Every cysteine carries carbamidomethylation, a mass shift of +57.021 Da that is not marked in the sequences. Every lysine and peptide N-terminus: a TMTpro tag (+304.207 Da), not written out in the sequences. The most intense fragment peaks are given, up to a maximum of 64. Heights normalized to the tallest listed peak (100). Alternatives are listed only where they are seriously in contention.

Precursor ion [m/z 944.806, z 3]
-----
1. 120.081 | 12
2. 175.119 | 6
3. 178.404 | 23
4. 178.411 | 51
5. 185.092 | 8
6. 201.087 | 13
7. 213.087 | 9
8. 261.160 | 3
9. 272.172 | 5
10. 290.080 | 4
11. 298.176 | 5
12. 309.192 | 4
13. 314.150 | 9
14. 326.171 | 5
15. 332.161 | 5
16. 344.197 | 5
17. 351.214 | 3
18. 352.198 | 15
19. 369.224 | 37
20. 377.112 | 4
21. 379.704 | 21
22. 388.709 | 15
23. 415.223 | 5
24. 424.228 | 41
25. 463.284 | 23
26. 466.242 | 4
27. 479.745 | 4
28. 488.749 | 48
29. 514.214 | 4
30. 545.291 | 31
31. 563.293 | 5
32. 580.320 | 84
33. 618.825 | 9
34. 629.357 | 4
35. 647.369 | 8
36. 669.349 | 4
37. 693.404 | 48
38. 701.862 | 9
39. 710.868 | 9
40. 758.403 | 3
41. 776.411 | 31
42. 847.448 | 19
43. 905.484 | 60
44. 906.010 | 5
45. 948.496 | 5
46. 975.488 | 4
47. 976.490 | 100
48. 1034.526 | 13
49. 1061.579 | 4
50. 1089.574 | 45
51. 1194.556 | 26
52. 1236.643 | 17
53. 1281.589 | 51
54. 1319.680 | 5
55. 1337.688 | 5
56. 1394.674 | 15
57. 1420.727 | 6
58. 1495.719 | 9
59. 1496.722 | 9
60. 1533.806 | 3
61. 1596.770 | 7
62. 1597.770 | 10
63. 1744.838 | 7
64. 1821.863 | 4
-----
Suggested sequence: GTPSEAEIFTTLSCEPDIPNPPR
Certainty: high, 99%
PTMs: only the fixed ones
Bonds covered: 18 of 22
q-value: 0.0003
Observed mass: 2831.396 Da
Stretches of unproven order: G1-T2, P3-S4, P16-D17, P19-N20
Marked peaks: imm. F at 120.081 | y1 at 175.119 | internal PS at 185.092 | internal EA at 201.087 | internal PD at 213.087 | internal IF at 261.160 | y2 at 272.172 | internal CE at 290.080 | internal PDI at 326.171 | y3-H2O at 351.214 | y3-NH3 at 352.198 | y3 at 369.224 | internal SCE at 377.112 | b2 at 463.284 | y4-NH3 at 466.242 | internal PSEAE at 514.214 | y5-NH3 at 563.293 | y5 at 580.320 | b4-H2O at 629.357 | b4 at 647.369 | y6 at 693.404 | b5-H2O at 758.403 | b5 at 776.411 | b6 at 847.448 | y8 at 905.484 | a7 at 948.496 | b7 at 976.490 | y9 at 1034.526 | a8 at 1061.579 | b8 at 1089.574 | y10 at 1194.556 | b9 at 1236.643 | y11 at 1281.589 | b10-H2O at 1319.680 | b10 at 1337.688 | y12 at 1394.674 | b11-H2O at 1420.727 | y13 at 1495.719 | y13 M+1 at 1496.722 | b12-H2O at 1533.806 | y14 at 1596.770 | y14 M+1 at 1597.770

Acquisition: The specimen is from Homo sapiens. The enzyme used for digestion was trypsin. Note that the data were acquired on Orbitrap Fusion Lumos with HCD fragmentation.